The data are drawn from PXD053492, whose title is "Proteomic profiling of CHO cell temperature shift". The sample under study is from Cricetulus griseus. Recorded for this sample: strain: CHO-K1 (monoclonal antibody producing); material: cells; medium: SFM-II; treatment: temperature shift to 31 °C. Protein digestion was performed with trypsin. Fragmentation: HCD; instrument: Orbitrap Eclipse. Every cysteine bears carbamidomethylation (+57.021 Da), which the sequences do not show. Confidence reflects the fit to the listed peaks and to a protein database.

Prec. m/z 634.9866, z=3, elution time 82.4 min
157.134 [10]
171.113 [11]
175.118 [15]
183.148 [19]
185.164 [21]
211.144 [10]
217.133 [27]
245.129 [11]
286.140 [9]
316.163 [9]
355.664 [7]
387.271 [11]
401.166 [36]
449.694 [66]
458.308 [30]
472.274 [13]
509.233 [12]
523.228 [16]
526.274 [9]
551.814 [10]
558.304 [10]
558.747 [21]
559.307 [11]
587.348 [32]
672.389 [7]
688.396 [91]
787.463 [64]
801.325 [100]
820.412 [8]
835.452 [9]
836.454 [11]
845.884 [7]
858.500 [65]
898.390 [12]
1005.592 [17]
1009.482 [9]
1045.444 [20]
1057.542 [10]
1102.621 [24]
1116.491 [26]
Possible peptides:
  RPSANCDPFAVTEAIVR, probability 0.99
Elemental formula: C81H131N25O26S
Calculated mass: 1901.9418 Da
Precursor mass error: -2.0 ppm
Intensity explained: 78%
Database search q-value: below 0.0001
Precursor neutral mass: 1901.938 Da
Ions assigned:
y1	175.12
y3	387.27
y4	458.31
y5	587.35
y6	688.40
y7	787.46
y8	858.50
y10	1102.62
y10^2	551.81
b5	526.27
b7	801.33
b7^2	401.17
b8	898.39
b8^2	449.69
b9	1045.44
b9^2	523.23
b10	1116.49
b10^2	558.75
internal AV	171.11
internal PF-28	217.13
internal PF	245.13
internal PFA	316.16